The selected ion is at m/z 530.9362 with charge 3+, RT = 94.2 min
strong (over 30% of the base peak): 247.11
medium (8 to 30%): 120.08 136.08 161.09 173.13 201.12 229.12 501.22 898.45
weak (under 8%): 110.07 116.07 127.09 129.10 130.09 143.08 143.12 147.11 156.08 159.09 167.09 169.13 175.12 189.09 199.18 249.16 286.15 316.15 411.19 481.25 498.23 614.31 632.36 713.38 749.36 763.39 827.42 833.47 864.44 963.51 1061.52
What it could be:
- TSLDLYANVIH[Carbamidomethyl]C[Carbamidomethyl]K, 90%
PTMs: carbamidomethylation on H11 and carbamidomethylation on C12
Molecular formula: C69H111N19O22S
Calculated mass: 1589.7872 Da
Error: -0.3 ppm
Bond coverage: 8 of 12
Protein match: Isocitrate dehydrogenase [NAD] subunit gamma 1, mitochondrial (Idh3g, P70404)
Stretches of unproven order: T1-S2, L3-L5, H11-C12
Ions assigned: 136.08 -> imm. Y; 898.45 -> y_7; 501.22 -> y_3; 161.09 -> a_2; 110.07 -> imm. H; 614.31 -> y_4; 827.42 -> y_6; 189.09 -> b_2; 129.10 -> y_1-H2O; 1061.52 -> y_8; 147.11 -> y_1; 713.38 -> y_5; 316.15 -> SLD internal; 130.09 -> y_1-NH3

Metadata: Sample: Mus musculus. Conditions of this sample: genotype: wild type. Enzyme: trypsin. MS2 spectra: HCD, acquired on Q Exactive Plus.